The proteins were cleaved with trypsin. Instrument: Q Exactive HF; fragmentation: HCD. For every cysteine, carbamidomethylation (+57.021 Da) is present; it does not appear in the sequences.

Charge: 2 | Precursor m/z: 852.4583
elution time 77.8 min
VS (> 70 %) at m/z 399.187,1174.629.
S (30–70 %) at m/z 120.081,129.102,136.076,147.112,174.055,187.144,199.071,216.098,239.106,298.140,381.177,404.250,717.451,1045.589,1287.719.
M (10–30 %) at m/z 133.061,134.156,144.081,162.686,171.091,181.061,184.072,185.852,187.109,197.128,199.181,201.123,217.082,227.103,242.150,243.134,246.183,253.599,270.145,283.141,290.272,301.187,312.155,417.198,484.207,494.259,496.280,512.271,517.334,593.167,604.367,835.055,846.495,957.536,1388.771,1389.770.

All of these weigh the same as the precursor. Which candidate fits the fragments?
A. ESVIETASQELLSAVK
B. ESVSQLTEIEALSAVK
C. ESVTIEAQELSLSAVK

Option C, ESVTIEAQELSLSAVK.

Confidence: high
Peak assignments: y1-H2O at 129.102, y1 at 147.112, int. SV at 187.109, b2-H2O at 199.071, int. VT at 201.123, b2 at 217.082, int. IE at 243.134, y2 at 246.183, b3-H2O at 298.140, b4-H2O at 399.187, y4 at 404.250, b4 at 417.198, b5-H2O at 512.271, y5 at 517.334, y6 at 604.367, y7 at 717.451, y8 at 846.495, y9-NH3 at 957.536, y10 at 1045.589, y11 at 1174.629, y12 at 1287.719, y13 at 1388.771, y13 13C at 1389.770